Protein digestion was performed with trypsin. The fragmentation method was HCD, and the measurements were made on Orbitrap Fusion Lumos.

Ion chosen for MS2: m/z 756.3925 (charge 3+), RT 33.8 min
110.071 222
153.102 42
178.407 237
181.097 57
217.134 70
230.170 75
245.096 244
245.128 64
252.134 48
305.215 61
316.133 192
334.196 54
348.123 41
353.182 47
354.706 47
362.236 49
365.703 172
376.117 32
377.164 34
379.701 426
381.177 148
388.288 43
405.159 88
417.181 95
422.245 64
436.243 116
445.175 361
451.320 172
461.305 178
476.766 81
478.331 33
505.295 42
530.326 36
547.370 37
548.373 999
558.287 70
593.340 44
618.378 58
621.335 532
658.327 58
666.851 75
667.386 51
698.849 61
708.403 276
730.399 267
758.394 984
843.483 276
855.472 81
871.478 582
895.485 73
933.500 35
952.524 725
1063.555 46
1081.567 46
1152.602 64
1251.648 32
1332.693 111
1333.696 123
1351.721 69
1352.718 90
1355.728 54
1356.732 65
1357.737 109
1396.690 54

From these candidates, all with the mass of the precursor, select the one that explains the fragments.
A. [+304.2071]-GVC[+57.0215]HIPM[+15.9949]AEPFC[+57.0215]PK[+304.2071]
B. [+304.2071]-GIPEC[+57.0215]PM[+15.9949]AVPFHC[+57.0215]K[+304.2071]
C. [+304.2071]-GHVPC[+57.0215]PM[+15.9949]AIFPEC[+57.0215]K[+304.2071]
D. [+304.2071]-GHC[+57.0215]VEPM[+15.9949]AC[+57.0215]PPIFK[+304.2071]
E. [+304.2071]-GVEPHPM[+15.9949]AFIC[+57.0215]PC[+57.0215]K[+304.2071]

A
Matched fragment ions of the b and y series: 20 for A, 3 for B, 3 for C, 4 for D and 5 for E.

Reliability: almost certain
Annotated peaks: 548.373 [y2]; 758.394 [b4]; 952.524 [y5]; 871.478 [b5]; 621.335 [b3]; 379.701 [b4 2+]; 445.175 [internal-PM[+15.9949]AE]; 843.483 [a5]; 708.403 [y3]; 730.399 [a4]; 245.096 [internal-PM[+15.9949]]; 110.071 [Imm-H]; 316.133 [internal-PM[+15.9949]A]; 461.305 [b2]; 451.320 [y1]; 1333.696 [y9-CH4SO iso1]; 436.243 [b5 2+]; 1332.693 [y9-CH4SO]; 405.159 [internal-PFC[+57.0215]]; 855.472 [y4]; 476.766 [y5 2+]; 666.851 [y9-CH4SO 2+]; 558.287 [b7 2+]; 217.134 [internal-PF-CO]; 245.128 [internal-PF]; 1152.602 [y7]; 698.849 [y9 2+]; 305.215 [cleaved tag]; 658.327 [b9 2+]; 1396.690 [y9]; 362.236 [b1]; 354.706 [y3 2+]; 1063.555 [y6-H2O]; 1081.567 [y6]; 593.340 [a3]; 348.123 [internal-M[+15.9949]AE]; 1251.648 [b9-CH4SO]